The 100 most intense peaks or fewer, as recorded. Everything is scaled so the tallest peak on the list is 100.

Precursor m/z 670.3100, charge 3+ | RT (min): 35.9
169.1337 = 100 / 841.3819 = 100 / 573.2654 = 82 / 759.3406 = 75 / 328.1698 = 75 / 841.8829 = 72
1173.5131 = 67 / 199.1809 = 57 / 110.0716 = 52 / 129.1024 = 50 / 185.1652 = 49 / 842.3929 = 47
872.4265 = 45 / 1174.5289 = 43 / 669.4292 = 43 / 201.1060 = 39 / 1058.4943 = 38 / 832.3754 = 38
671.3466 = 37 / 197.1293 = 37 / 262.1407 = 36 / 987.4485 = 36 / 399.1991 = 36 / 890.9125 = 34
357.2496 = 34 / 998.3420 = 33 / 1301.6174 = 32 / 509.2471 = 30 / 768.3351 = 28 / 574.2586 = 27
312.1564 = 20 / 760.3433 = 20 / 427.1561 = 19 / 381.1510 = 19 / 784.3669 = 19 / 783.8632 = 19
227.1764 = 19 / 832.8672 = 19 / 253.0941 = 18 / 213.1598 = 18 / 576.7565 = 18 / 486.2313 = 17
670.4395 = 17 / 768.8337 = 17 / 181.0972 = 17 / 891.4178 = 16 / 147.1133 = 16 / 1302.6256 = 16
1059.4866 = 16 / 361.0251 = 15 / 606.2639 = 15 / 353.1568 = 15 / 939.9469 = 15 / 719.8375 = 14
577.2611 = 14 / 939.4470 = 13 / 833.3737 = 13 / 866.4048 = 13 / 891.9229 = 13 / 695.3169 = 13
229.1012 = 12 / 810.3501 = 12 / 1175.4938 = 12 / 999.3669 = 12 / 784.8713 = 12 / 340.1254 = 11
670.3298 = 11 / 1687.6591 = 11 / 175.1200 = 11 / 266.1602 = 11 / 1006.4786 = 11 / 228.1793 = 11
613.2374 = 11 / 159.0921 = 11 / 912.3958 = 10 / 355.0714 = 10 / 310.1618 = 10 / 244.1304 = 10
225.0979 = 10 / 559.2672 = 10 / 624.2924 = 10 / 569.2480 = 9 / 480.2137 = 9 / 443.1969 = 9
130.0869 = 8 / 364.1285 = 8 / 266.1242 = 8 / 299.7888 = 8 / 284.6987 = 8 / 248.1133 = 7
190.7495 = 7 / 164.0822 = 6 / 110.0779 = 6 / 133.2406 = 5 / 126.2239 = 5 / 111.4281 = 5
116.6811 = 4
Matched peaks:
PV-CO internal: 169.1337
y15 2+: 841.3819
y5: 573.2654
y6: 759.3406
b3: 328.1698
y15 2+ M+1: 841.8829
y10: 1173.5131
immonium H: 110.0716
y1-H2O: 129.1024
y7: 872.4265
a2: 201.1060
y9: 1058.4943
y15-H2O 2+: 832.3754
PV internal: 197.1293
y2: 262.1407
y8: 987.4485
y3: 399.1991
y16 2+: 890.9125
y11: 1301.6174
PVN[Deamidated] internal: 312.1564
y6 M+1: 760.3433
SSHD internal: 427.1561
N[Deamidated]GAH internal: 381.1510
y14 2+ M+1: 784.3669
y14 2+: 783.8632
HD internal: 253.0941
y4: 486.2313
y16 2+ M+1: 891.4178
y1: 147.1133
y11 M+1: 1302.6256
y17 2+ M+1: 939.9469
y12 2+: 719.8375
y17 2+: 939.4470
y16 2+ M+2: 891.9229
b2: 229.1012
y14 2+ M+2: 784.8713
SHD internal: 340.1254
HK internal: 266.1602
immonium W: 159.0921
b3-H2O: 310.1618
y2-H2O: 244.1304
SH internal: 225.0979
b11 2+: 569.2480
b4: 443.1969
y1-NH3: 130.0869
GAH internal: 266.1242
Leading candidate: MPVN[Deamidated]GAHKDADLWSSHDK (0.99)
PTMs: deamidation on N4
Molecular formula: C86H129N25O29S
Precursor mass error: -1.3 ppm
Share of listed intensity explained: 62%
Backbone bonds with an ion: 16 of 17
Protein match: Serine hydroxymethyltransferase, cytosolic (SHMT1, P34896)
Taxon: Homo sapiens

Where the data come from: This sample is of Homo sapiens origin. The data were collected using HCD fragmentation.